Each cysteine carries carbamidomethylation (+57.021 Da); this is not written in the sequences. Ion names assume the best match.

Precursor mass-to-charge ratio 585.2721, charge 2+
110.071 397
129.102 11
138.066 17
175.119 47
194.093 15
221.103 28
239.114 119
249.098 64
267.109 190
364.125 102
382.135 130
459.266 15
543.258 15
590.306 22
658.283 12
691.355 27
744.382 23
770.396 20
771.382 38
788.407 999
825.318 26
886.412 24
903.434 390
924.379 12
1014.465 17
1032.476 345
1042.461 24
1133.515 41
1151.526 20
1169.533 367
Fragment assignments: 110.071 immonium H | 175.119 y1 | 239.114 a2 | 249.098 b2-H2O | 267.109 b2 | 364.125 b3-H2O | 382.135 b3 | 459.266 y4 | 543.258 internal PTMNV | 590.306 y5 | 691.355 y6 | 770.396 y7-H2O | 771.382 y7-NH3 | 788.407 y7 | 825.318 b7 | 886.412 y8-NH3 | 903.434 y8 | 924.379 b8 | 1014.465 y9-H2O | 1032.476 y9 | 1169.533 precursor
ID: HEDPTMNVAR
Probability correct: 99%
PTMs: none
Calculated monoisotopic mass: 1168.5295 Da
Explained intensity: 95%
Cleavages seen: 9 of 9
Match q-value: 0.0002
Measured neutral mass: 1168.530 Da
Peptide ends: one end was not made by the enzyme

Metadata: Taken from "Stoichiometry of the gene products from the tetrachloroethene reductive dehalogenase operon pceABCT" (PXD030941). Enzyme used for proteolysis: trypsin. MS used: Orbitrap Exploris 480.